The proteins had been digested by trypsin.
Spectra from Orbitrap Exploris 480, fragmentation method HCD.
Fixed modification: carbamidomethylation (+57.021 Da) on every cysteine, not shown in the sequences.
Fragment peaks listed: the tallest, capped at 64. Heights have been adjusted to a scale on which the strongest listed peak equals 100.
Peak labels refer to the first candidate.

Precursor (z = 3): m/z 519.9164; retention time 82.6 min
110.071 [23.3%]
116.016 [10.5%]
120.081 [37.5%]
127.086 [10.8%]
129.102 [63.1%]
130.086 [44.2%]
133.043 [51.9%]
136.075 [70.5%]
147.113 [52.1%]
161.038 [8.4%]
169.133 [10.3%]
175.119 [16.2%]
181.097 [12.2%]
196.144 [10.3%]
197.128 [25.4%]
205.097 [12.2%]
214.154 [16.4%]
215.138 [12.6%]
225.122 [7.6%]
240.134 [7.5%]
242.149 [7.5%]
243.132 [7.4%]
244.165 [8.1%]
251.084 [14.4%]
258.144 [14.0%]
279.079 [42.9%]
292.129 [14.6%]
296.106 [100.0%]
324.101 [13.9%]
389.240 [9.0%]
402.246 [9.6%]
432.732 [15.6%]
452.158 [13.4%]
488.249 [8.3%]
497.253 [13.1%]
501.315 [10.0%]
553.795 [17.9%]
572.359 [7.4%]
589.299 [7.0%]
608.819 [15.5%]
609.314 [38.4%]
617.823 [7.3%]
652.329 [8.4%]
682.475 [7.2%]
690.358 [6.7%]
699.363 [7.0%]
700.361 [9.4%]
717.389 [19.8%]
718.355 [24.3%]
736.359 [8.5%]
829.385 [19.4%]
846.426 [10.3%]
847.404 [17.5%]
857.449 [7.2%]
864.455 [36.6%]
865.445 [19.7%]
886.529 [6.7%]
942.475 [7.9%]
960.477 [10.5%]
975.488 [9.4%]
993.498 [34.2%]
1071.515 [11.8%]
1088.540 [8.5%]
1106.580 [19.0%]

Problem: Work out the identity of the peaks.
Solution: 147.113 [y1 +K], 389.240 [y3 +LE], 717.389 [y6 +GRD], 864.455 [y7 +F], 432.732 [y7 2+], 993.498 [y8 +E], 497.253 [y8 2+], 1106.580 [y9 +L], 553.795 [y9 2+], 617.823 [y10 2+ +Q], 324.101 [b2 +CY], 452.158 [b3 +Q], 129.102 [y1-H2O], 130.086 [y1-NH3], 258.144 [y2-H2O], 700.361 [y6-NH3], 975.488 [y8-H2O], 488.249 [y8-H2O 2+], 608.819 [y10-H2O 2+], 609.314 [y10-NH3 2+], 133.043 [a1], 296.106 [a2], 205.097 [internal-FG], 214.154 [internal-QL-CO], 215.138 [internal-LE-CO], 225.122 [internal-LE-H2O], 242.149 [internal-QL], 243.132 [internal-LE], 292.129 [internal-YQ], 120.081 [F immonium], 136.075 [Y immonium]

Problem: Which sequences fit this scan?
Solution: CYQLEFGRDLEK, probability 99%

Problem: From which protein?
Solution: Annexin A7 (Anxa7, Q07076), residues 273 to 284.

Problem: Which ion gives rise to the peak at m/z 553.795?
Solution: Identity of m/z 553.795: y9 2+ - the last 9 residues (LEFGRDLEK), charge 2+.

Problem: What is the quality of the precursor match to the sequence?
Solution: The calculated m/z comes out at 519.9171, for an error of -1.3 ppm.

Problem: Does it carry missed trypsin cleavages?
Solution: n = 1; after R8.